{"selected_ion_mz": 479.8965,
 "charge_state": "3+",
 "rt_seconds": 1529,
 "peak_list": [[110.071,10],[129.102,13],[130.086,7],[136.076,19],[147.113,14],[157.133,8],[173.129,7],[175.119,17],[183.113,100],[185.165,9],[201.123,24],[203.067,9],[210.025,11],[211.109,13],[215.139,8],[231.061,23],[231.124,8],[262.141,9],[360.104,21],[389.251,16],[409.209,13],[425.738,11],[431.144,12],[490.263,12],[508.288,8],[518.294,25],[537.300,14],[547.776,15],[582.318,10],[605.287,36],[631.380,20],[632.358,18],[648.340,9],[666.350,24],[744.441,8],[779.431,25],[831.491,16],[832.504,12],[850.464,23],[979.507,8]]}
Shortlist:
#1 EVDDEALEKFDK (confidence 0.99)
Modified residues: none
Calculated monoisotopic mass: 1436.6671 Da
Error: +0.4 ppm
Share of listed intensity explained: 46%
Cleavages seen: 10 of 11
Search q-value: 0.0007
Source protein: Beta-lactoglobulin (LGB, P02754)
Residues: 143-154
Protein's organism: Bos taurus
Specificity: one end was not made by the enzyme
Residues the ladder does not order: E1-V2
Ion assignments:
y1: 147.113
y2: 262.141
y3: 409.209
y4: 537.300
y5: 666.350
y6: 779.431
y7: 850.464
y7++: 425.738
y8: 979.507
y8++: 490.263
y9++: 547.776
y10++: 605.287
y1-H2O: 129.102
y1-NH3: 130.086
y5-H2O: 648.340
b2-H2O: 211.109
a2: 201.123
int DDE: 360.104
int DDEA: 431.144

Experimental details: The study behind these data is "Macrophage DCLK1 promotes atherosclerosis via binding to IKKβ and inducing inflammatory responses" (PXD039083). The sample was prepared from Homo sapiens. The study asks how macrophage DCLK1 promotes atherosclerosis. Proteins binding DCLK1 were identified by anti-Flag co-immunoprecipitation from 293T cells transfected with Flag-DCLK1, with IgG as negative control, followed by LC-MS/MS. Recorded for this sample: strain: HEK293T; material: cell lysate immunoprecipitate; genotype: Flag-DCLK1 overexpression; extract: co-immunoprecipitation. Cleavage enzyme: trypsin. Instrument and fragmentation method: Q Exactive Plus, HCD.